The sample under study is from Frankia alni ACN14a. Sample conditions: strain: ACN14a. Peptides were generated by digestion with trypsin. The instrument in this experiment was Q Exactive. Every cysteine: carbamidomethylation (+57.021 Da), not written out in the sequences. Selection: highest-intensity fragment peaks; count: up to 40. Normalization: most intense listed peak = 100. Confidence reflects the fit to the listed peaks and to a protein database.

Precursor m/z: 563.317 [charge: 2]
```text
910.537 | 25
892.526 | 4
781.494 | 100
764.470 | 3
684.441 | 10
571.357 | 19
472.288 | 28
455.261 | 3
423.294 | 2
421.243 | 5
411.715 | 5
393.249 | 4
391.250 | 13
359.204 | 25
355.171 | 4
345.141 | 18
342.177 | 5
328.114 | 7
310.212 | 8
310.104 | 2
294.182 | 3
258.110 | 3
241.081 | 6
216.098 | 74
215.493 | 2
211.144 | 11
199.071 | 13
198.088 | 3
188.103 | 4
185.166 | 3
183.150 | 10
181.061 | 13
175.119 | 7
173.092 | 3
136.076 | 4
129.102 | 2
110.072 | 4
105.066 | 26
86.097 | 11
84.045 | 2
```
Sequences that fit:
1. SQEPLVLPSR (confidence 99%)
Mods: none
Calculated mass: 1124.6190 Da
Share of listed intensity explained: 83%
Protein match: DNA gyrase subunit A (gyrA, Q0RUP1)
Observed mass: 1124.619 Da
Order not shown by the fragments: S1-Q2, P8-S9
Interpreted peaks:
```text
910.537 | 25 <y8>
892.526 | 4 <y8-H2O>
781.494 | 100 <y7>
764.470 | 3 <y7-NH3>
684.441 | 10 <y6>
571.357 | 19 <y5>
472.288 | 28 <y4>
455.261 | 3 <y4-NH3>
423.294 | 2 <int. PLVL>
421.243 | 5 <?>
411.715 | 5 <?>
393.249 | 4 <?>
391.250 | 13 <y7++>
359.204 | 25 <y3>
355.171 | 4 <?>
345.141 | 18 <b3>
342.177 | 5 <y3-NH3>
328.114 | 7 <b3-NH3>
310.212 | 8 <int. PLV>
310.104 | 2 <?>
294.182 | 3 <?>
258.110 | 3 <int. QE>
241.081 | 6 <?>
216.098 | 74 <b2>
215.493 | 2 <?>
211.144 | 11 <int. PL>
199.071 | 13 <b2-NH3>
198.088 | 3 <b2-H2O>
188.103 | 4 <a2>
185.166 | 3 <?>
183.150 | 10 <int. PL-CO>
181.061 | 13 <?>
175.119 | 7 <y1>
173.092 | 3 <?>
136.076 | 4 <?>
129.102 | 2 <?>
110.072 | 4 <?>
105.066 | 26 <?>
86.097 | 11 <imm(L/I)>
84.045 | 2 <imm(E-H2O)>
```